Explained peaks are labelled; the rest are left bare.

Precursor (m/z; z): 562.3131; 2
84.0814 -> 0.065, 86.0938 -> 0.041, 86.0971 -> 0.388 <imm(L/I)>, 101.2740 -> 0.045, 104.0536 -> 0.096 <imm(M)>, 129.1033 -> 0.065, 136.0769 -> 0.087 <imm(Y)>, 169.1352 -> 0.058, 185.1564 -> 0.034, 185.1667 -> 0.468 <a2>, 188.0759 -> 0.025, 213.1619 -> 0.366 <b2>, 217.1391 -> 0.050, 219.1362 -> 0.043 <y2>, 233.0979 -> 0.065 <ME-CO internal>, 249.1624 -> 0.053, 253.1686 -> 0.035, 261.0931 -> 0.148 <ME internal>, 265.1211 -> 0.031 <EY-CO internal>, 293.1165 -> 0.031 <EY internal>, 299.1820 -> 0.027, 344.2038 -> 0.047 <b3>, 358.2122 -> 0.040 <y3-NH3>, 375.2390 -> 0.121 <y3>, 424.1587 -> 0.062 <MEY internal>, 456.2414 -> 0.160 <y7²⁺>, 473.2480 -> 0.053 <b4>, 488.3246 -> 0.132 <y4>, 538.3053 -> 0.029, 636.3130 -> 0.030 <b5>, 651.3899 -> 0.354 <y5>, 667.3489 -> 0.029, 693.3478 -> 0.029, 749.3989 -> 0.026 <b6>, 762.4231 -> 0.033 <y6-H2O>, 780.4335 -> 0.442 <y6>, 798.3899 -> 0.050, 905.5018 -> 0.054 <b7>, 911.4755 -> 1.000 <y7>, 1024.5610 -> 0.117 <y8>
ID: VLMEYIRSL
Assignment confidence: 99%
Other possibilities: n/a
Modified residues: none; Calculated monoisotopic mass: 1122.6107 Da; Precursor error: +0.8 ppm; Explained intensity: 87%; Species: Homo sapiens; Observed mass: 1122.612 Da

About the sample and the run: Taxon: Homo sapiens. Sample details: run type: fraction series; strain: SK-N-MC expressing HLA-A*02:01; material: cells; health: Ewing sarcoma; treatment: interferon gamma; dose: 100 IU/mL; time: 24 h; extract: HLA class I peptides (bb7.2 immunoprecipitation); fraction: 10. Digestion: none; peptides measured without protease treatment. Fragment spectra were generated by HCD and measured on Orbitrap Fusion.